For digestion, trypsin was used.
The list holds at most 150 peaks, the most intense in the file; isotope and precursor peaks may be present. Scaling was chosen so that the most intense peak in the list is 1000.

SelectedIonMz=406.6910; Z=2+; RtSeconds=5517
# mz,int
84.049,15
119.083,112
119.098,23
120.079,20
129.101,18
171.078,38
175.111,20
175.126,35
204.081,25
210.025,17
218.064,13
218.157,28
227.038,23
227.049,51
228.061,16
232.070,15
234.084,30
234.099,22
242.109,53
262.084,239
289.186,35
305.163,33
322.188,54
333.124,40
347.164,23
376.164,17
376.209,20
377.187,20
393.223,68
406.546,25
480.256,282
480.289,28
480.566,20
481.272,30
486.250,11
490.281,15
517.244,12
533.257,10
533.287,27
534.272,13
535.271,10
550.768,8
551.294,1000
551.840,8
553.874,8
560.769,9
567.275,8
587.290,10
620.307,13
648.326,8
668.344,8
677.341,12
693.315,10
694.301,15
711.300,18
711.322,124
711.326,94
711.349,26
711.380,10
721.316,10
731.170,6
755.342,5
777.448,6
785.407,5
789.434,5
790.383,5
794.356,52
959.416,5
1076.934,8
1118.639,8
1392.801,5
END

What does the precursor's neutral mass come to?
Computed: 811.367 Da. Method: (m/z − 1.00728) × 2.

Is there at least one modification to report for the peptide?
Yes, modified as follows: carbamidomethylation on C2.

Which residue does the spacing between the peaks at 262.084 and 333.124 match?
The peaks are 71.040 apart, matching alanine (A) with residue mass 71.037.

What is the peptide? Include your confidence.
1. TC(+57.02)ASAFR 0.90

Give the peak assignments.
{"322.188": "y(2)", "393.223": "y(3)", "480.256": "y(4)", "551.294": "y(5)", "711.326": "y(6)", "262.084": "b(2)", "333.124": "b(3)", "305.163": "y(2)-17", "533.287": "y(5)-18", "534.272": "y(5)-17", "693.315": "y(6)-18", "694.301": "y(6)-17", "347.164": "y(6)-18^2+", "377.187": "int(ASAF)", "120.079": "F immonium"}